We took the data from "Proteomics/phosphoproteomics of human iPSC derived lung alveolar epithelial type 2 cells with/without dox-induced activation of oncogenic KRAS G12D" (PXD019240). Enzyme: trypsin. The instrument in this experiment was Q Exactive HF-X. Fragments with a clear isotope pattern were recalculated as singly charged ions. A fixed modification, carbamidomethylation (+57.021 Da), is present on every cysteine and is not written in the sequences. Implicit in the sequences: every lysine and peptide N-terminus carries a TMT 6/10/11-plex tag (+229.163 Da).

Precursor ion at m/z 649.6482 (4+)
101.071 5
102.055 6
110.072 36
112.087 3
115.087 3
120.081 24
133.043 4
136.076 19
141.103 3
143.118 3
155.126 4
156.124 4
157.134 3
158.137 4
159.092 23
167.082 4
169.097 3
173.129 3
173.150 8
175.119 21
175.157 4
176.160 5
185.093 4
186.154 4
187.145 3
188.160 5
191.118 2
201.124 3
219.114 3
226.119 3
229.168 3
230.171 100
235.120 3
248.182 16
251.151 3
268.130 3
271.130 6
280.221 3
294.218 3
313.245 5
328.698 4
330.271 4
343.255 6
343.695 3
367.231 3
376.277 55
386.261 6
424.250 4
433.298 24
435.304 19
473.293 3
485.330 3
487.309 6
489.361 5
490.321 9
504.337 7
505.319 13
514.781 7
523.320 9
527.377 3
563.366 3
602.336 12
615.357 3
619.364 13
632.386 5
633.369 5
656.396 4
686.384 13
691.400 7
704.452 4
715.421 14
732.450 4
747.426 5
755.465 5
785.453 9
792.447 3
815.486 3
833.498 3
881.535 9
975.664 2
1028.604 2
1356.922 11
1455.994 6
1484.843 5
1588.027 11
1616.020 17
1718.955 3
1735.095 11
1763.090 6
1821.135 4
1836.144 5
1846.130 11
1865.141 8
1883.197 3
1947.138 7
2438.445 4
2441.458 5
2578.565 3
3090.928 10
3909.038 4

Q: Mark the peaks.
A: y1 = 376.277, y2 = 490.321, y3 = 619.364, y4 = 732.450, y5 = 833.498, b1^2+ = 294.218, b6 = 1356.922, b7 = 1455.994, b8 = 1616.020, b9 = 1763.090, y2-NH3 = 473.293, y3-NH3 = 602.336, y4-NH3 = 715.421, y5-H2O = 815.486, b10-H2O = 1846.130, a8 = 1588.027, a9 = 1735.095, imm. E = 102.055, imm. F = 120.081, imm. C(cam) = 133.043, cleaved tag = 230.171

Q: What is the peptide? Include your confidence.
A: KLIGKEVCFTIENK
Estimated confidence: 0.99
Runners-up: none found

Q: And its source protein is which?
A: Staphylococcal nuclease domain-containing protein 1 (SND1, Q7KZF4), residues 89 to 102.

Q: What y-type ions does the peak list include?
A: y1, y2, y3, y4 and y5.